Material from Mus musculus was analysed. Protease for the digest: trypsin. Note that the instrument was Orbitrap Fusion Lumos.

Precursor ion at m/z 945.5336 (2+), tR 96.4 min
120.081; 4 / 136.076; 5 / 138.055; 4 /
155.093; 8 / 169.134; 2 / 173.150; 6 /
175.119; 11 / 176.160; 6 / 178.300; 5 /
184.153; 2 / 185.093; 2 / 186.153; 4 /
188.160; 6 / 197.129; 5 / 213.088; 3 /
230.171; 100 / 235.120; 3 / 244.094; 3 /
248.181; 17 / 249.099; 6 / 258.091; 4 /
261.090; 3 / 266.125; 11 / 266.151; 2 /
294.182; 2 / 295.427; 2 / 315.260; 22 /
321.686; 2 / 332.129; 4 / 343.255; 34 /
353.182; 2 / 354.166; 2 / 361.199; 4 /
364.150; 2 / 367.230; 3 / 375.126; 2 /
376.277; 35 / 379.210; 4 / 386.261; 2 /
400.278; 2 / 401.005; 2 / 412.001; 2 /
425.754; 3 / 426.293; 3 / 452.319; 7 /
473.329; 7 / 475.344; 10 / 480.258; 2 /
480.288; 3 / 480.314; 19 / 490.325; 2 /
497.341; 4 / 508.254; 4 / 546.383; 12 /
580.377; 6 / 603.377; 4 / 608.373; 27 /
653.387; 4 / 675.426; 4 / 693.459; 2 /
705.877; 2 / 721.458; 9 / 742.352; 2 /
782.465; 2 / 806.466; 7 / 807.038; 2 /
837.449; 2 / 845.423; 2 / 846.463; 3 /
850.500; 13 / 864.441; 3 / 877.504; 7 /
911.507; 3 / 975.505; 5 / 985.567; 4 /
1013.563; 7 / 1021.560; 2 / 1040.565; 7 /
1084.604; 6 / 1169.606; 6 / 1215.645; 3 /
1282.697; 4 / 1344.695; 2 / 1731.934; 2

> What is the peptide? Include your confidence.
* (tmt)-IHQIEYAMEAVK(tmt)	very strong, 99%

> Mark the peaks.
376.28 = y1, 475.34 = y2, 546.38 = y3, 675.43 = y4, 806.47 = y5, 877.50 = y6, 1040.57 = y7, 1169.61 = y8, 1282.70 = y9, 705.88 = y10^2+, 343.26 = b1, 480.31 = b2, 608.37 = b3, 721.46 = b4, 850.50 = b5, 1013.56 = b6, 1084.60 = b7, 1215.65 = b8, 1344.70 = b9, 315.26 = a1, 452.32 = a2, 580.38 = a3, 693.46 = a4, 985.57 = a6, 261.09 = internal-ME, 266.13 = internal-HQ, 332.13 = internal-AME, 364.15 = internal-EYA, 379.21 = internal-HQI, 508.25 = internal-HQIE, 136.08 = imm(Y), 230.17 = cleaved tag

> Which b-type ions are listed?
b1, b2, b3, b4, b5, b6, b7, b8 and b9.

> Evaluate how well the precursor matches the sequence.
Theoretical m/z = 945.5316, thus error = +2.1 ppm.